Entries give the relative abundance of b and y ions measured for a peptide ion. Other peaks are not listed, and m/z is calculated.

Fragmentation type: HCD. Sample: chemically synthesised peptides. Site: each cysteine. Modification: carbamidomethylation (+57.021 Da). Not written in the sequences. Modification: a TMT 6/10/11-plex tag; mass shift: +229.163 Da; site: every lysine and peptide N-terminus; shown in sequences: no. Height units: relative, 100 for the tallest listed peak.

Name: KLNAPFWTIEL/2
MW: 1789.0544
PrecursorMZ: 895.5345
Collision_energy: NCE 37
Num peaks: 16
132.10 2 y1+
261.14 3 y2+
374.23 1 y3+
491.83 23 b5++
565.36 100 b6++
587.43 16 b1+
658.40 43 b7++
708.92 39 b8++
765.47 2 b9++
814.56 23 b3+
829.99 2 b10++
885.59 25 b4+
982.64 1 b5+
1129.71 12 b6+
1315.79 2 b7+
1416.84 2 b8+

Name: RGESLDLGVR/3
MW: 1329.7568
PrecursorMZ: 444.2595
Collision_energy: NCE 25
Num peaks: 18
175.12 50 y1+
193.64 6 b1++
274.19 4 y2+
286.67 31 b3++
330.19 12 b4++
331.21 27 y3+
336.71 3 y6++
386.73 8 b5++
500.78 11 b7++
529.30 100 b8++
559.32 43 y5+
578.83 51 b9++
672.40 11 y6+
759.44 18 y7+
887.48 4 b6+
888.48 4 y8+
945.50 3 y9+
1057.58 13 b8+

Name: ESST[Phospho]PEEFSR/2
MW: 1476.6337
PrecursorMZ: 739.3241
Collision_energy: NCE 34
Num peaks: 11
175.12 15 y1+
262.15 4 y2+
359.21 17 b1+
409.22 18 y3+
446.24 11 b2+
533.28 5 b3+
538.26 18 y4+
714.29 4 b4+
764.36 100 y6+
940.39 3 b6+
1069.43 4 b7+

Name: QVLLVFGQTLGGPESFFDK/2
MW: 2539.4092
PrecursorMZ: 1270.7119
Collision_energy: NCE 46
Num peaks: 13
358.23 100 b1+
376.28 23 y1+
457.30 75 b2+
491.30 4 y2+
570.38 66 b3+
638.37 4 y3+
683.47 29 b4+
782.53 9 b5+
785.44 2 y4+
872.47 2 y5+
929.60 1 b6+
986.62 1 b7+
1098.57 1 y7+

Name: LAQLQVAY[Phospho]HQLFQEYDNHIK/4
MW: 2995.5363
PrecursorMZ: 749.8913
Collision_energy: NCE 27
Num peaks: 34
313.71 43 y3++
343.25 14 b1+
370.73 68 y4++
376.28 100 y1+
428.25 16 y5++
489.36 79 y2+
509.78 32 y6++
542.35 32 b3+
574.30 16 y7++
600.98 38 y12+++
626.42 18 y3+
638.33 12 y8++
655.43 23 b4+
667.35 35 b9++
681.99 14 y13+++
705.67 32 y14+++
711.86 35 y9++
731.38 64 b10++
738.69 14 y15+++
768.41 59 y10++
783.49 54 b5+
787.92 49 b11++
836.74 56 b18+++
861.45 22 b12++
874.43 17 b19+++
882.56 20 b6+
900.97 35 y12++
925.48 19 b13++
953.60 16 b7+
990.00 29 b14++
1058.00 27 y14++
1129.05 30 b16++
1186.07 23 b17++
1196.63 17 b8+

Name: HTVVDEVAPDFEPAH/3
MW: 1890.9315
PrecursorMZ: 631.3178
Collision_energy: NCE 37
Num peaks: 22
156.08 66 y1+
227.11 13 y2+
234.64 7 b2++
284.18 19 b3++
324.17 100 y3+
333.71 12 b4++
367.23 16 b1+
391.22 79 b5++
406.68 24 y7++
453.21 5 y4+
455.75 55 b6++
468.28 27 b2+
505.28 3 b7++
567.35 40 b3+
600.28 11 y5+
666.41 17 b4+
715.30 10 y6+
781.44 28 b5+
812.36 22 y7+
910.48 34 b6+
1009.55 6 b7+
1080.59 3 b8+

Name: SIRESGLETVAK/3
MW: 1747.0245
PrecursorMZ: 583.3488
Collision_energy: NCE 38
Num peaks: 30
273.69 2 y3++
293.70 8 b3++
317.20 4 b1+
358.22 7 b4++
376.28 39 y1+
401.73 3 b5++
430.25 7 b6++
447.31 100 y2+
473.79 1 y7++
486.79 9 b7++
546.38 34 y3+
551.31 51 b8++
586.39 1 b3+
601.83 34 b9++
647.43 36 y4+
651.37 16 b10++
659.88 1 y10++
686.89 10 b11++
716.42 3 y11++
776.47 10 y5+
859.48 2 b6+
889.56 2 y6+
946.58 2 y7+
972.57 2 b7+
1033.61 2 y8+
1101.61 5 b8+
1162.65 1 y9+
1202.66 3 b9+
1301.73 2 b10+
1372.76 2 b11+

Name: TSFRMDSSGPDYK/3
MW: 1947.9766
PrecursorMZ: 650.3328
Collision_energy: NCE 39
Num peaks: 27
331.22 11 b1+
361.21 20 b4++
376.21 15 y4++
376.28 49 y1+
404.72 5 y5++
418.25 14 b2+
426.73 2 b5++
484.25 91 b6++
527.76 6 b7++
539.34 100 y2+
565.32 14 b3+
571.28 4 b8++
599.79 8 b9++
648.32 3 b10++
654.37 21 y3+
705.83 68 b11++
751.42 20 y4+
787.36 3 b12++
808.44 17 y5+
809.89 5 y12++
895.47 13 y6+
967.49 5 b6+
982.50 16 y7+
1097.53 3 y8+
1198.57 2 b9+
1228.57 2 y9+
1410.65 4 b11+

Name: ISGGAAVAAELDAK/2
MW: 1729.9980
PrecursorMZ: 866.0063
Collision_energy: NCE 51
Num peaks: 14
343.25 100 b1+
376.28 40 y1+
430.29 41 b2+
447.31 61 y2+
487.31 27 b3+
544.33 79 b4+
562.34 7 y3+
615.37 93 b5+
675.42 3 y4+
686.40 76 b6+
785.47 23 b7+
856.51 11 b8+
875.50 1 y6+
927.55 3 b9+

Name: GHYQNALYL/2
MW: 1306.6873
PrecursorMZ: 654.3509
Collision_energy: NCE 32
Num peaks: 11
295.17 8 y2+
358.19 9 b4++
415.21 51 b5++
424.25 5 b2+
450.73 100 b6++
507.27 8 b7++
587.31 4 b3+
715.37 3 b4+
829.42 2 b5+
900.45 5 b6+
1013.54 4 b7+

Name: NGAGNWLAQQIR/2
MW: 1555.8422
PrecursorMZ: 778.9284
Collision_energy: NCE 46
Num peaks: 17
175.12 55 y1+
288.20 9 y2+
344.21 29 b1+
401.23 25 b2+
416.26 5 y3+
472.27 20 b3+
529.29 22 b4+
544.32 5 y4+
643.34 100 b5+
728.44 6 y6+
829.42 34 b6+
914.52 8 y7+
942.50 8 b7+
1013.54 4 b8+
1085.59 2 y9+
1141.60 1 b9+
1213.64 3 y11+

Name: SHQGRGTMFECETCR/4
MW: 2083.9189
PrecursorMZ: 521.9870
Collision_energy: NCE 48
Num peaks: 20
175.12 100 y1+
227.63 9 b2++
291.66 9 b3++
317.20 27 b1+
318.51 7 b7+++
320.17 9 b4++
335.15 42 y2+
398.22 19 b5++
426.74 13 b6++
436.20 76 y3+
454.26 38 b2+
477.26 82 b7++
542.78 66 b8++
565.24 49 y4+
582.32 7 b3+
616.31 15 b9++
639.34 8 b4+
680.84 11 b10++
725.27 43 y5+
854.31 8 y6+

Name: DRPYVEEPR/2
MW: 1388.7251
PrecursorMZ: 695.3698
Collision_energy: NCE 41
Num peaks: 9
175.12 28 y1+
272.17 100 y2+
345.20 13 b1+
501.30 10 b2+
559.79 5 b7++
629.33 3 y5+
889.44 15 y7+
989.53 14 b6+
1118.57 17 b7+